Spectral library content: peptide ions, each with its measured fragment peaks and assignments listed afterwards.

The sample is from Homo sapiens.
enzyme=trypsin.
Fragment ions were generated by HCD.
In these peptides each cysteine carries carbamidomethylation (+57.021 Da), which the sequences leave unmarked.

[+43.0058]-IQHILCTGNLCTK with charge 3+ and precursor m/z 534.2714
110.072 305 Imm-H
116.017 42
120.081 76
129.103 930 a1
130.050 65
130.087 64 y1-NH3
131.118 55
133.043 576 Imm-C(cam)
143.118 45
147.113 167 y1
149.045 59
157.098 192 b1
167.056 275
171.077 58
171.149 54
172.072 45 GN internal
175.119 66
221.085 167
225.043 392
234.091 65
239.095 999
241.004 179
241.093 69
244.999 47
248.161 209 y2
249.098 147
251.150 130 HI internal
266.125 40 QH internal
273.119 61 TGN internal
284.010 129
285.156 70 b2
286.025 75
295.103 60
299.062 220
300.062 140
355.070 41
362.182 118
379.210 165 QHI internal
394.220 46 a3
405.185 57 b3-NH3
408.192 389 y3
408.861 43
422.215 452 b3
464.957 44
492.291 129 QHIL internal
507.311 53
518.276 71 b4-NH3
521.277 228 y4
546.240 40
605.287 249
631.359 59 b5-NH3
635.316 345 y5
648.384 502 b5
675.310 45 y6-NH3
692.339 409 y6
717.405 165
718.393 69
719.385 43
793.388 364 y7
807.327 55
827.376 167
856.425 42
952.473 74
953.436 155
Match probability: 99%

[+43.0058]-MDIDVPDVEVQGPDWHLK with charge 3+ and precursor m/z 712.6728
101.071 102 Imm-Q
102.055 194 Imm-E
129.102 65 y1-H2O
147.058 93 a1
147.112 85 y1
183.112 44
186.087 45 QG internal
187.107 56
201.123 70 DI-CO internal
211.107 47
213.086 274 PD internal
228.133 116 VQ internal
229.117 157 DI internal
244.074 148
251.149 55 HL internal
260.196 97 y2
262.085 62 a2
284.159 47
290.079 489 b2
312.154 186 DVP internal
328.185 62 IDV internal
344.144 158 DID internal
375.168 72 a3
389.146 79
397.254 201 y3
398.210 96 y6²⁺
403.162 163 b3
423.185 48
426.719 97 y7²⁺
441.196 389 PDVE internal
443.211 110 DIDV internal
464.706 105
481.745 98 y8-H2O²⁺
482.235 152 y8-NH3²⁺
500.178 45 b4-H2O
504.174 153
518.189 466 b4
529.226 47
540.261 153 PDVEV internal
583.333 285 y4
589.262 187 a5
593.244 75
617.258 789 b5
668.322 87 PDVEVQ internal
704.276 60
706.329 130
730.269 52
751.870 56 y13-NH3²⁺
760.378 309 y13²⁺
795.412 288 y6
809.914 49 y14²⁺
829.337 501 b7
837.446 131
852.433 999 y7
870.406 61
928.406 202 b8
936.512 56
958.383 49
962.481 158 y8-H2O
963.465 595 y8-NH3
980.491 311 y8
1057.446 238 b9
1079.559 289 y9
1208.604 153 y10
Match probability: 99%

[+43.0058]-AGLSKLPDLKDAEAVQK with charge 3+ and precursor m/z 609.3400
129.065 50
129.102 999 y1-H2O
130.086 272 y1-NH3
136.076 184
143.118 88
147.113 355 y1
152.057 108
167.055 81
171.112 43
172.071 73 b2
173.128 50
175.119 141
187.144 78
189.086 50
201.123 59
213.086 61
215.138 49
216.134 192
221.084 53
239.094 241
239.150 43
240.134 76
242.186 69
257.161 175 a3
258.144 158 y2-NH3
260.196 114
275.171 81 y2
285.009 138
285.133 59
299.061 227
311.208 43 LSK-H2O internal
326.172 59 LPD internal
329.219 44 LSK internal
355.069 988
373.080 80
387.151 85 DAEA internal
415.035 76
418.994 91
435.237 45
441.775 151
444.745 83 y8²⁺
445.278 47 y4
473.215 45
501.284 66 y9²⁺
544.251 78
561.356 50
570.359 66
595.353 71 b6-H2O
596.346 45 b6-NH3
607.325 80 y11²⁺
613.368 70 b6
645.358 65 y6
657.335 70
674.444 64
745.483 153
760.381 242 y7
809.398 50
825.457 53 b8
827.404 86
840.415 45
888.479 49 y8
940.493 79
942.556 43
1213.641 80 y11
Match probability: 99%